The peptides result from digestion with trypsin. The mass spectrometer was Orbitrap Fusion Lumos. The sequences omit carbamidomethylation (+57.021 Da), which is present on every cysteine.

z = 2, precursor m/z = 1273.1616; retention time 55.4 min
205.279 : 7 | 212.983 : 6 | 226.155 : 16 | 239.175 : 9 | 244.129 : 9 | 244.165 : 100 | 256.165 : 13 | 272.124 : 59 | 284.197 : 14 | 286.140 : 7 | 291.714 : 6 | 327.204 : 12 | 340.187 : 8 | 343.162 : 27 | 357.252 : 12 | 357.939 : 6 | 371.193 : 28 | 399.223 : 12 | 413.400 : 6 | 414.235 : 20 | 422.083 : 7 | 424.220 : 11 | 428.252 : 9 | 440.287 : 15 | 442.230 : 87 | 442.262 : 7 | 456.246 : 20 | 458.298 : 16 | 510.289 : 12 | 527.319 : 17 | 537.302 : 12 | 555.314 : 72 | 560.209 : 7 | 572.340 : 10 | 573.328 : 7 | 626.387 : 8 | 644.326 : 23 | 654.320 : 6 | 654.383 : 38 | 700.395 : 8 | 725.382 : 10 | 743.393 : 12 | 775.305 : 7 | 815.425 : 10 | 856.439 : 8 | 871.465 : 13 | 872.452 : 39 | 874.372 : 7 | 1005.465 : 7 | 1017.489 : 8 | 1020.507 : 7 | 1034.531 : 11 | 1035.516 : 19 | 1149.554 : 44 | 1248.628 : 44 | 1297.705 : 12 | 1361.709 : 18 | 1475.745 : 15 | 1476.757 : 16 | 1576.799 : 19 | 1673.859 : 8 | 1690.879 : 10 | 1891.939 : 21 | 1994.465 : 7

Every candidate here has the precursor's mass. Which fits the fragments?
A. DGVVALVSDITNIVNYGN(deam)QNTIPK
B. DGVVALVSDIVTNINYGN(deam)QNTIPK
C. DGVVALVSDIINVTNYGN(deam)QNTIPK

A (DGVVALVSDITNIVNYGN(deam)QNTIPK). Matched b and y ions per candidate: 21 for A, 18 for B and 18 for C.

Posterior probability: 90%
Lower-ranked matches: DGVVALVSDITNIVNYGNQN(deam)TIPK (confidence 5%)
Interpreted peaks for the leading candidate:
y2-18	226.155
a3	244.129
y2	244.165
int. GVV	256.165
b3	272.124
int. VAL	284.197
int. NIV	327.204
y3	357.252
b4	371.193
a5	414.235
b5-18	424.220
int. TNIV	428.252
y4-18	440.287
b5	442.230
y4	458.298
a6	527.319
b6-18	537.302
b6	555.314
y5	572.340
a7	626.387
b7	654.383
y6	700.395
y7	815.425
b9	856.439
y8	872.452
y9	1035.516
y10	1149.554
y11	1248.628
b13	1297.705
y12	1361.709
y13	1475.745
y13 13C	1476.757
y14	1576.799
y17	1891.939